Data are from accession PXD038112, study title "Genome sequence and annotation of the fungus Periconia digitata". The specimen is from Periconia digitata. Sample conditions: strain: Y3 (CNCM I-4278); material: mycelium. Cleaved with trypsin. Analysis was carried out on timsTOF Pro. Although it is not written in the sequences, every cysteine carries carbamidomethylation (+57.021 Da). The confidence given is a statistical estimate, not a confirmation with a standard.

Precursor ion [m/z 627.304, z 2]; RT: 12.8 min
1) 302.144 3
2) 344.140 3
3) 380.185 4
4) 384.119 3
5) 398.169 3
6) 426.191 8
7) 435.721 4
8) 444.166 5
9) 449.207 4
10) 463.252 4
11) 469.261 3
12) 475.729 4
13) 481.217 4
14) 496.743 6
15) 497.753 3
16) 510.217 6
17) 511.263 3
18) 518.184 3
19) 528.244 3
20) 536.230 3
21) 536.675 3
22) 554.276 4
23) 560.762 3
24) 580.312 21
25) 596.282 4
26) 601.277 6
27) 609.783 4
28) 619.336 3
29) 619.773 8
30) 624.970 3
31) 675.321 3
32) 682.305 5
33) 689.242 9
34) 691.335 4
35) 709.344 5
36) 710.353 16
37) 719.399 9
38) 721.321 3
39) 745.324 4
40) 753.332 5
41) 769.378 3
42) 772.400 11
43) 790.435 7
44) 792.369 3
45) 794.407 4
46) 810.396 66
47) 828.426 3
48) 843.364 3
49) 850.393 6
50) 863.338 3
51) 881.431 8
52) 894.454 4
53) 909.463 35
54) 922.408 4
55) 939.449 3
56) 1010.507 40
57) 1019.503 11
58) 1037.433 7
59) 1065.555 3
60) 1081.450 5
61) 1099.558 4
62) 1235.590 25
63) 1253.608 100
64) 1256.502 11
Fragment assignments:
810.396: y7
1010.507: y9
909.463: y8
580.312: y5
426.191: b4-H2O
496.743: y9-H2O^2
709.344: y6
745.324: b7
691.335: y6-H2O
792.369: y7-H2O
Candidate: DQTVTEAYAQK - 0.99
Modified residues: none | Calculated monoisotopic mass: 1252.5935 Da | Explained intensity: 34% | From protein: xanthine dehydrogenase (PDIGIT_LOCUS12750, A0A9W4XPJ6) | Residues: 580-590